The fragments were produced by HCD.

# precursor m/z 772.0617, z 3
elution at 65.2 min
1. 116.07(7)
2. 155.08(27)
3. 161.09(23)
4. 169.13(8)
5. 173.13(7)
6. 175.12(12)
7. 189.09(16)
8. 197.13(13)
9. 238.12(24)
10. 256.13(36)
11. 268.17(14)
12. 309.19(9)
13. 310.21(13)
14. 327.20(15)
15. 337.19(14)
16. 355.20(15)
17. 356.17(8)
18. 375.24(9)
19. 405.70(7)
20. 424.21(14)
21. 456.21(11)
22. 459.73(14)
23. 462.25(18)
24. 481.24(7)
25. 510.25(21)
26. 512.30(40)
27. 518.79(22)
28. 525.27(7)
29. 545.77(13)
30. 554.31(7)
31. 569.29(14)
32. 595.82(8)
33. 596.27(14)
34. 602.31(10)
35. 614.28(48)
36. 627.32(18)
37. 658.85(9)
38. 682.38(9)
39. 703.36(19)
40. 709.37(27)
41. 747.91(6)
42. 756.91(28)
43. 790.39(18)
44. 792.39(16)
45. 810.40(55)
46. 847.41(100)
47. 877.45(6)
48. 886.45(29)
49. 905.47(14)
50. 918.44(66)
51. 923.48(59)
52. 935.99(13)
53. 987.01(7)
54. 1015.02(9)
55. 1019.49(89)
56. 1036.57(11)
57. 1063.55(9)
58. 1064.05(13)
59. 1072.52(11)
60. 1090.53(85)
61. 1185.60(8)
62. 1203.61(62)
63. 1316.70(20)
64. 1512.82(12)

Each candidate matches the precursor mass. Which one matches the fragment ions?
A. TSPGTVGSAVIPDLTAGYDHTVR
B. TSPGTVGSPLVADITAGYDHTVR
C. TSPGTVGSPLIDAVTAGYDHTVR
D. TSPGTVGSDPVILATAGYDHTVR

Best fit: D
Matches (b and y ions) = 16 for A, 17 for B, 17 for C and 24 for D.

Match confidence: 99%
Peak labels: 175.12 [y1], 375.24 [y3], 512.30 [y4], 627.32 [y5], 790.39 [y6], 847.41 [y7], 424.21 [y7^2], 918.44 [y8], 459.73 [y8^2], 1019.49 [y9], 510.25 [y9^2], 1090.53 [y10], 545.77 [y10^2], 1203.61 [y11], 602.31 [y11^2], 1316.70 [y12], 658.85 [y12^2], 1512.82 [y14], 756.91 [y14^2], 886.45 [y17^2], 935.99 [y18^2], 1015.02 [y20^2], 1063.55 [y21^2], 709.37 [y21^3], 189.09 [b2], 1072.52 [y10-H2O], 1185.60 [y11-H2O], 747.91 [y14-H2O^2], 877.45 [y17-H2O^2], 525.27 [b6-H2O], 161.09 [a2], 155.08 [PG internal], 169.13 [PV-CO internal], 197.13 [PV internal], 238.12 [PGT-H2O internal], 256.13 [PGT internal], 310.21 [PVI internal], 355.20 [PGTV internal], 1064.05 [y21^2 isotope]